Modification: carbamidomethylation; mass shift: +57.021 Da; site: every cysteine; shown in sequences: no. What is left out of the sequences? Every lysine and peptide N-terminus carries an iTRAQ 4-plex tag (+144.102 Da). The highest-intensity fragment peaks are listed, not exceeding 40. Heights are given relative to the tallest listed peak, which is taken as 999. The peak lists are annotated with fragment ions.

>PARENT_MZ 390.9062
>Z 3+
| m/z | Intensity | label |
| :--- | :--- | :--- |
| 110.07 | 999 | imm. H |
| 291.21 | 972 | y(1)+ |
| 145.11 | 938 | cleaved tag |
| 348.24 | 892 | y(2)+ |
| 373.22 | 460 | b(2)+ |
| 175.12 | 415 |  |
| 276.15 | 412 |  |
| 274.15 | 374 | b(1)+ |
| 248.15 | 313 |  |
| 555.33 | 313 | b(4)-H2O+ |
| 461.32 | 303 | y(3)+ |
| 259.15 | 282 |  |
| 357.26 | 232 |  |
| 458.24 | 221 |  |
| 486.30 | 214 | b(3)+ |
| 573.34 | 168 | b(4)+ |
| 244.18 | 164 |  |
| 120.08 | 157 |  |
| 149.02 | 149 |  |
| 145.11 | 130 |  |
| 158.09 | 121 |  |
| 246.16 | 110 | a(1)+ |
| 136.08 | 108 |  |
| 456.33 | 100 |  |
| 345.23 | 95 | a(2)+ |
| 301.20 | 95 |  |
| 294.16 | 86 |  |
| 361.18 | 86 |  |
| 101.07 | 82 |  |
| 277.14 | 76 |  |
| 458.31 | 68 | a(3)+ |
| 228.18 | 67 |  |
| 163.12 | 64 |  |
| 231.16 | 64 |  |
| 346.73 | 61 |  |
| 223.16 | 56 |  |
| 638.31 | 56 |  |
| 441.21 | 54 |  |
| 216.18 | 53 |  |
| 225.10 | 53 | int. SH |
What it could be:
  EVISHIGK [99%]
Modifications: only the fixed ones
Chemical formula: C47[13C]6H91N13[15N]2O14
Calculated monoisotopic mass: 1169.7012 Da
Error: -3.8 ppm
Explained intensity: 62%
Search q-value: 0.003
Source protein: Syntaxin-18 (Stx18, Q8VDS8)
Taxon: Mus musculus
Measured neutral mass: 1169.697 Da

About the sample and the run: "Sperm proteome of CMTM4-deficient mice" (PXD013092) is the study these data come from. The specimen is from Mus musculus. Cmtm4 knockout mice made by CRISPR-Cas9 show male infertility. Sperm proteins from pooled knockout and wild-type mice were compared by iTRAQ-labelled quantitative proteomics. Conditions of this sample: material: sperm; itraq mix: Cmtm4 knockout and wild type. The digesting enzyme was trypsin. The experiment used Q Exactive as its mass spectrometer.